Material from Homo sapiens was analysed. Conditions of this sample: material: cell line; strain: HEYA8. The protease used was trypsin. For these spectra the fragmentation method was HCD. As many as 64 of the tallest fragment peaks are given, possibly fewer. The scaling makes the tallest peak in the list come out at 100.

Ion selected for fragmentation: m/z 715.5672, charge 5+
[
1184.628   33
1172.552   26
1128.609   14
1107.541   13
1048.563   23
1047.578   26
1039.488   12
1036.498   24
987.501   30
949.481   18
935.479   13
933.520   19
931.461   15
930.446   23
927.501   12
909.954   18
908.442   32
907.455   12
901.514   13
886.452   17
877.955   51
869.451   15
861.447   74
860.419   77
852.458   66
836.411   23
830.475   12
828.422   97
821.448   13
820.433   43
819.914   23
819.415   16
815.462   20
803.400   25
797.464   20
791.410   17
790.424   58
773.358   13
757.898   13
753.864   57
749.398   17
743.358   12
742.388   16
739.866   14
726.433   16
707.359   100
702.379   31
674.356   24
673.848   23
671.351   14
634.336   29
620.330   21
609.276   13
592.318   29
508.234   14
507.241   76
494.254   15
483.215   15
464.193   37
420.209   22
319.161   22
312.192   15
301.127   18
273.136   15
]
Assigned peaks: 707.359 is y7 | 828.422 is y16 2+ | 860.419 is b16 2+ | 507.241 is y5 | 753.864 is b14 2+ | 877.955 is y17 2+ | 820.433 is y8 | 1184.628 is y11 | 987.501 is b10 | 592.318 is b12 2+ | 1047.578 is y10 | 803.400 is b15 2+ | 673.848 is b13 2+ | 819.914 is y16-NH3 2+ | 420.209 is y4 | 319.161 is y3 | 620.330 is y6 | 933.520 is y9 | 909.954 is b17 2+ | 749.398 is b8 | 819.415 is y16-H2O 2+ | 494.254 is b10 2+ | 312.192 is b3 | 869.451 is y17-NH3 2+ | 927.501 is y18 2+
Potential peptides:
* TPLSAAAHTHPVYC(+57.02)VNVVGTQNAHNLISISTDGK picked at isotope +1 - good
PTMs: carbamidomethylation on C14; Chemical formula: C154H246N46O50S; Calculated mass: 3571.7842 Da; Stretches of unproven order: T1-L3, S4-H8, T9-H10, P11-V12, G19-A23, D32-K34